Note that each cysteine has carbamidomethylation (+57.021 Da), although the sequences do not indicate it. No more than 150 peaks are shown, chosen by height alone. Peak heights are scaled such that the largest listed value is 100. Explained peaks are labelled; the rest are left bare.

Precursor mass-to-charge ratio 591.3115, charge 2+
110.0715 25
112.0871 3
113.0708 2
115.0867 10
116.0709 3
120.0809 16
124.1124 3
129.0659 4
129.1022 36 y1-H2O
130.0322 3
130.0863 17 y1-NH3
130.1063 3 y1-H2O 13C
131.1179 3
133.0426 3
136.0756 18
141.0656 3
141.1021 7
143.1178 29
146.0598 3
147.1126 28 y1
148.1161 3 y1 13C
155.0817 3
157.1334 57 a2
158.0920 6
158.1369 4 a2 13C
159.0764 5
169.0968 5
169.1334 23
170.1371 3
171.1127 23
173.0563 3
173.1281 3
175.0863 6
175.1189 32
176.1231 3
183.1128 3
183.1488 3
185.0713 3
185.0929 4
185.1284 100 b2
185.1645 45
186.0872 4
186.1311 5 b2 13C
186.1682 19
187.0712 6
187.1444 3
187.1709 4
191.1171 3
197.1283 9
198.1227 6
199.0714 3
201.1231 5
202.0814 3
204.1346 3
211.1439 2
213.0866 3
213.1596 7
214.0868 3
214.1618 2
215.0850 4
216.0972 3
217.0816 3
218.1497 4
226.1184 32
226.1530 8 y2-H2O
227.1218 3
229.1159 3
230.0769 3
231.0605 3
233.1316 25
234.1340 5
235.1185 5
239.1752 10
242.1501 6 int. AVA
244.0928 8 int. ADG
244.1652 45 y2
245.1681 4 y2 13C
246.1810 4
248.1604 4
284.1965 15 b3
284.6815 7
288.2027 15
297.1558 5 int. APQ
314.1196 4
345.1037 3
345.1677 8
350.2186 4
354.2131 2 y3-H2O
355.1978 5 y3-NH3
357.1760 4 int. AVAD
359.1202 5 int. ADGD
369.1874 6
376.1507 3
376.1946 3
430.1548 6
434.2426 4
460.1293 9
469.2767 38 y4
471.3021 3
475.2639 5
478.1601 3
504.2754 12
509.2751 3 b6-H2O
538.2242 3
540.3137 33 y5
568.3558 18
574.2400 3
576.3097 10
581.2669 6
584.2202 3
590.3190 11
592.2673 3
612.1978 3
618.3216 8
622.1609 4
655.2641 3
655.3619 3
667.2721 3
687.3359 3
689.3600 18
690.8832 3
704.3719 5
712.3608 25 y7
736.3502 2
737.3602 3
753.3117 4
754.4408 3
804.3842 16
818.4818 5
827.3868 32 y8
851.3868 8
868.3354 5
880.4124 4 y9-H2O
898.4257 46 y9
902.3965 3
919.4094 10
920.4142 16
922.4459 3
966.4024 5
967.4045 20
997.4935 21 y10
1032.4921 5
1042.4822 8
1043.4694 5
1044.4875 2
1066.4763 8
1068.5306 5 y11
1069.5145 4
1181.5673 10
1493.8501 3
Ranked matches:
1) IAVADGDAPQPK (confident)
Modified residues: none
Precursor error: -0.3 ppm
Intensity explained: 40%
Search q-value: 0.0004
Residues whose order the peaks leave open: G6-D7, P9-Q10

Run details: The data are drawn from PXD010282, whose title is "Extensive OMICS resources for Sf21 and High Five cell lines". Organisms in this study: Spodoptera frugiperda and Trichoplusia ni. Sample conditions: strain: Sf21; material: cells; extract: tryptic peptides, high pH reversed-phase prefractionated; method: MaxQuant Andromeda peak list, HCD FTMS. The digesting enzyme was trypsin. Fragment m/z values are singly charged equivalents where a charge could be assigned, and as recorded otherwise.